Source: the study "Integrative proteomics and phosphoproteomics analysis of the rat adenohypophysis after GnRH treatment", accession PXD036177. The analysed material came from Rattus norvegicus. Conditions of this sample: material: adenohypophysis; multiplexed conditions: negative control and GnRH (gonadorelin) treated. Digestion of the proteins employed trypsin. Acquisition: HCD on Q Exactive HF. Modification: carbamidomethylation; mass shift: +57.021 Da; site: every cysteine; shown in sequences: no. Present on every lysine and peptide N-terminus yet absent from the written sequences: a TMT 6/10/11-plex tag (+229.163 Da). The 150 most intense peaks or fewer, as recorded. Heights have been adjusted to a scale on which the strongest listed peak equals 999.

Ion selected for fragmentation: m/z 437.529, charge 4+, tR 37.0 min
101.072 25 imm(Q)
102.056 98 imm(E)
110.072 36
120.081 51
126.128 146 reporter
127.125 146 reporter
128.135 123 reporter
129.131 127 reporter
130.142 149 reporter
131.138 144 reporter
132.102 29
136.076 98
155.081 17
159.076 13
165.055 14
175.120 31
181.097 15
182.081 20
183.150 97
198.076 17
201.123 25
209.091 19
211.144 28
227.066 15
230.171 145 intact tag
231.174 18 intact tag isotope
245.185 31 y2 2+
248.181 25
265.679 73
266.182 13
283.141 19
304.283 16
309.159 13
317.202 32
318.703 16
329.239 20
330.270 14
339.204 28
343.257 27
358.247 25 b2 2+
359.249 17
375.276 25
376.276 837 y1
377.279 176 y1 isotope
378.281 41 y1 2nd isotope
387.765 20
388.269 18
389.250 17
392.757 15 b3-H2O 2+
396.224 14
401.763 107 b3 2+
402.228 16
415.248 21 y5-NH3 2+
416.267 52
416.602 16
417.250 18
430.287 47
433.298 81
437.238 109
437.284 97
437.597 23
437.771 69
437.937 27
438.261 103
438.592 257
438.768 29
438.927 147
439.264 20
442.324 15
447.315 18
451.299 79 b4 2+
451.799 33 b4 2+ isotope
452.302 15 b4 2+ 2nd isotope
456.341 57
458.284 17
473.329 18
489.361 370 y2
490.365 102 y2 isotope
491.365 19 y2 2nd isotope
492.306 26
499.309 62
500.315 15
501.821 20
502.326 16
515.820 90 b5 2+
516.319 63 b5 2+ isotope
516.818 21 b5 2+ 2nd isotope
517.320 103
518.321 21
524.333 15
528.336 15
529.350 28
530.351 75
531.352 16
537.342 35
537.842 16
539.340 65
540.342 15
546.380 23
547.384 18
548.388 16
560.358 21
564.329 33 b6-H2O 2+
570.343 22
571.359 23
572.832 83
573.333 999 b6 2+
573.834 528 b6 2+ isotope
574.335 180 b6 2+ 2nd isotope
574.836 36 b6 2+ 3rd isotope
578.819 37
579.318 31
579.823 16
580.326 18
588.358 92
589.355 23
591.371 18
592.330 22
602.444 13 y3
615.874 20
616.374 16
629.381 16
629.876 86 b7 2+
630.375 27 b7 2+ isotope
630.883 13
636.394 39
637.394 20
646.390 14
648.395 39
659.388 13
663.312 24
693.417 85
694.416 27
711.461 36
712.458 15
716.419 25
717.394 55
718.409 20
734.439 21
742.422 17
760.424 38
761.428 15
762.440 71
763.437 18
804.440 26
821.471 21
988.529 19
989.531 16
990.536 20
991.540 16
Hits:
  KQSVEDILK - 0.99
Calculated monoisotopic mass: 1746.0860 Da; Explained intensity: 56%; Bonds covered: 7 of 8; Protein: Phosphoglucomutase-1 (Pgm1, A0ABZ3NNE4); Position in protein: 442-450; Organism: Rattus norvegicus; Order taken from the database: K1-Q2